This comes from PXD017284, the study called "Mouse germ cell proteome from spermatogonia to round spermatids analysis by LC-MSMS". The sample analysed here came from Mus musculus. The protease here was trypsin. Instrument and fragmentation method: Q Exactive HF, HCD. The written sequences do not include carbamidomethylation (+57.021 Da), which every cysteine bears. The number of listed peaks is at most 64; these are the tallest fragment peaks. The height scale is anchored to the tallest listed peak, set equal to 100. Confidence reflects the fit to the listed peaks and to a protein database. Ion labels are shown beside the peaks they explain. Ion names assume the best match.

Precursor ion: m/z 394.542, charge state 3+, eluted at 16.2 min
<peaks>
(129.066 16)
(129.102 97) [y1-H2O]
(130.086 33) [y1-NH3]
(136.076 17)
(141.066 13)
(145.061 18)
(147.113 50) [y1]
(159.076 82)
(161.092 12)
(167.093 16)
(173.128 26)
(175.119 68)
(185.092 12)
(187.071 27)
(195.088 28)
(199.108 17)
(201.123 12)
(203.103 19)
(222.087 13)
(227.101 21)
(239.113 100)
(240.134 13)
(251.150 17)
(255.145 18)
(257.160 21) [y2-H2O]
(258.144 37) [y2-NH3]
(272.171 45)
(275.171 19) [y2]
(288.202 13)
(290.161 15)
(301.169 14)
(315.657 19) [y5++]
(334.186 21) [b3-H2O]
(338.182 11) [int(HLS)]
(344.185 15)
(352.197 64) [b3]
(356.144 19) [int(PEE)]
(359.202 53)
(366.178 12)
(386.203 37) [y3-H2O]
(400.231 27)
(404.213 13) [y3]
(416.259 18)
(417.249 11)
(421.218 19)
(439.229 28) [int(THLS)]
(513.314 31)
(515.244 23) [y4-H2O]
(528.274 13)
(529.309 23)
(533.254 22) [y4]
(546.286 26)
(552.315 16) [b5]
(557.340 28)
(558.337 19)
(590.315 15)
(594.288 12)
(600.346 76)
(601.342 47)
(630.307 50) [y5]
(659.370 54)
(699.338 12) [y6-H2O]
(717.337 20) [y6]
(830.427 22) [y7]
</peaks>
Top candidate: ITHLSPEEQK
Estimated probability: 99%
Backbone bonds with an ion: 7 of 9
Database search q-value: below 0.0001
Organism: Mus musculus